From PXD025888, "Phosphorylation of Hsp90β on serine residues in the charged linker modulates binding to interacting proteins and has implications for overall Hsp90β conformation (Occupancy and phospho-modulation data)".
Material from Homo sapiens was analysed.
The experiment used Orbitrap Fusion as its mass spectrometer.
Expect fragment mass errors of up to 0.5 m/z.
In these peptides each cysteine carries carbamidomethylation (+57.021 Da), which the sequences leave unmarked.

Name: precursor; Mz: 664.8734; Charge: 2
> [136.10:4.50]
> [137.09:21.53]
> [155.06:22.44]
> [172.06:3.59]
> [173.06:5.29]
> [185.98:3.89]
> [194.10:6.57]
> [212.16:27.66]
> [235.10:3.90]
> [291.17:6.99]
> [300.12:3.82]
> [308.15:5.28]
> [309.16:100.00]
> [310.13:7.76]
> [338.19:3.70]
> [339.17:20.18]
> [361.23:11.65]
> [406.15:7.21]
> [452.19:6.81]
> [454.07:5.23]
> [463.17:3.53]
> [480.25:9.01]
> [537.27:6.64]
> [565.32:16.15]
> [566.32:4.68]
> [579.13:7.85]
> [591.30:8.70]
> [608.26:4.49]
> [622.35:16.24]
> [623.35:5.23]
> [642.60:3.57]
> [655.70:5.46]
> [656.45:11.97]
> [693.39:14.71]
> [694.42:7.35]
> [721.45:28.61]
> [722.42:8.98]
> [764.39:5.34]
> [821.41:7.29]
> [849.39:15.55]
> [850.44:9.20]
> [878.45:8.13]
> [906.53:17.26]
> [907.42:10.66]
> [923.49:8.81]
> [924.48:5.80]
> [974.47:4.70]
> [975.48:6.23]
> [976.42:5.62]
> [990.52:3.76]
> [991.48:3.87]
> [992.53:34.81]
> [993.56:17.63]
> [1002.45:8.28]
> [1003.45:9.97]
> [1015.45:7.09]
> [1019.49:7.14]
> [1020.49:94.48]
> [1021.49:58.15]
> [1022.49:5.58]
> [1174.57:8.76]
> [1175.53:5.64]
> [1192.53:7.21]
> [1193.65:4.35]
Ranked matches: {"R[Label:13C(6)15N(4)]GDIIGVQGNPGK[Label:13C(6)15N(2)]": "99%"}
Share of listed intensity explained: 79% | Backbone bonds with an ion: 10 of 12 | From protein: Lysine--tRNA ligase (KARS1, Q15046) | Taxon: Homo sapiens | Observed mass: 1327.732 Da | Order not shown by the fragments: R1-D3
Ion assignments:
137.09: y1-H2O
155.06: y1
194.10: y2-H2O
212.16: y2
291.17: y3-H2O
309.16: y3
339.17: b3
361.23: b7(2+)
406.15: y4-NH3
452.19: b4
463.17: y5-NH3
480.25: y5
537.27: a5
565.32: b5
566.32: b5 M+1
591.30: y6-NH3
608.26: y6
622.35: b6
623.35: b6 M+1
693.39: a7
721.45: b7
722.42: b7 M+1
764.39: y8
849.39: b8
850.44: b8 M+1
878.45: a9
906.53: b9
907.42: b9 M+1
990.52: y10
992.53: a10
1002.45: b10-H2O
1003.45: b10-NH3
1020.49: b10
1021.49: b10 M+1
1174.57: b12
1175.53: b12 M+1